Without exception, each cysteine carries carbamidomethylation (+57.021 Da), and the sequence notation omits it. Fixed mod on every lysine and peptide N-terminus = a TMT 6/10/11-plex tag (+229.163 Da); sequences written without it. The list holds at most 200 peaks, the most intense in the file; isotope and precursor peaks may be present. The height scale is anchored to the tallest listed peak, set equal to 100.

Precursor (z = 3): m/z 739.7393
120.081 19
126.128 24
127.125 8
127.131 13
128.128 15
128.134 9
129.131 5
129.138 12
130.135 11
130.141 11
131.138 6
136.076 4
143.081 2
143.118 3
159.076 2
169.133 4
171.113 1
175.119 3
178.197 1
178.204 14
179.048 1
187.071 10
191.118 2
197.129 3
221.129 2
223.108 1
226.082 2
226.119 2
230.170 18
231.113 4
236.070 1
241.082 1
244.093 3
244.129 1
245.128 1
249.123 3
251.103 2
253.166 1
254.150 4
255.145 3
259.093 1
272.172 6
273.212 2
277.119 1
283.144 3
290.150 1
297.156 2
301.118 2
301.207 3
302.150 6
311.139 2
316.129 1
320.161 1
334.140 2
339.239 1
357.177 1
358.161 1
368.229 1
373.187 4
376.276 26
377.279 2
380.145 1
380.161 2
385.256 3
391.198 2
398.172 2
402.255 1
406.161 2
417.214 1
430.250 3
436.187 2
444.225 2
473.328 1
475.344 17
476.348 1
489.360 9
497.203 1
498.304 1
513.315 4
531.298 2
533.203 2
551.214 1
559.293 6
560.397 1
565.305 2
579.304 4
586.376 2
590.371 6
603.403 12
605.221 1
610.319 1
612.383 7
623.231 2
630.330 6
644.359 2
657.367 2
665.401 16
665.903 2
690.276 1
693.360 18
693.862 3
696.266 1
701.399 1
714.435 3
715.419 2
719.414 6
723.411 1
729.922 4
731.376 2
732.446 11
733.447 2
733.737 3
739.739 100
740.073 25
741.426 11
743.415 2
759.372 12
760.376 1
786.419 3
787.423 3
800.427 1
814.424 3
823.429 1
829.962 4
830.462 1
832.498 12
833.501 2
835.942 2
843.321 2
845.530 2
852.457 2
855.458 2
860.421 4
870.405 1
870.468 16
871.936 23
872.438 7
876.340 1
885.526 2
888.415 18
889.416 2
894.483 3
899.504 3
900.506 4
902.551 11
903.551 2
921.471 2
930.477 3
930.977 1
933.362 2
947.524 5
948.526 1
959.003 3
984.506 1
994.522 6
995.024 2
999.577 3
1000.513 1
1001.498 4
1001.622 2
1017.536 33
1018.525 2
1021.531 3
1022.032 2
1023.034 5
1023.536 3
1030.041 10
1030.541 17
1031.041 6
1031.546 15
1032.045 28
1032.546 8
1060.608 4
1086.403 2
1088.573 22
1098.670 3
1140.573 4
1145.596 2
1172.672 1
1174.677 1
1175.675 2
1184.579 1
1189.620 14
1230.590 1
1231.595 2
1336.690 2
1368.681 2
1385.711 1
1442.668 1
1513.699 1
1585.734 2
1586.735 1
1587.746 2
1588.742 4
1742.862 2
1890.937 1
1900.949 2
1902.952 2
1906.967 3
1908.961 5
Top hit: AEEAEELRLDLEDVK, 0.99
Mods: only the fixed ones
Theoretical neutral mass: 2216.1942 Da
Precursor mass error: +0.8 ppm
Backbone bonds with an ion: 14 of 14
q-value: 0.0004
Taxon: Mus musculus
Residues the ladder does not order: none
Labelled peaks: prec+++ = 739.739, y1 = 376.276, prec+++ isotope = 740.073, reporter ion = 126.128, b13++ = 871.936, b6 = 888.415, tag ion = 230.170, b10++ = 693.360, y2 = 475.344, y9++ = 665.401, reporter ion = 128.128, reporter ion = 127.131, b5 = 759.372, reporter ion = 129.138, y5 = 832.498, reporter ion = 130.141, reporter ion = 130.135, reporter ion = 128.134, reporter ion = 127.125, b13++ isotope = 872.438, reporter ion = 131.138, y3 = 590.371, y4 = 719.414, b3 = 559.293, b4 = 630.330, reporter ion = 129.131, y6 = 947.524, y7 = 1060.608, y12++ = 829.962, b7 = 1001.498, y10++ = 729.922, b8++ = 579.304, b8-NH3 = 1140.573, a6 = 860.421, y13++ = 894.483, b12++ = 814.424, b2 = 430.250, b10++ isotope = 693.862, b1 = 301.207, y14++ = 959.003, prec-H2O+++ = 733.737, b6 isotope = 889.416, y9++ isotope = 665.903, b13 = 1742.862, b14++ = 921.471, a1 = 273.212, y1 isotope = 377.279, b10-NH3 = 1368.681, y5 isotope = 833.501, a3 = 531.298, a5 = 731.376, b10 = 1385.711, internal LRLD = 498.304, b5 isotope = 760.376, a2 = 402.255, b6-H2O = 870.405, y12++ isotope = 830.462, y4-H2O = 701.399, y2 isotope = 476.348, y6 isotope = 948.526, internal DLE = 358.161

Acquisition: Sample: Mus musculus. The digesting enzyme was trypsin. Peptides were fragmented with HCD and the spectra were recorded on Orbitrap Fusion Lumos.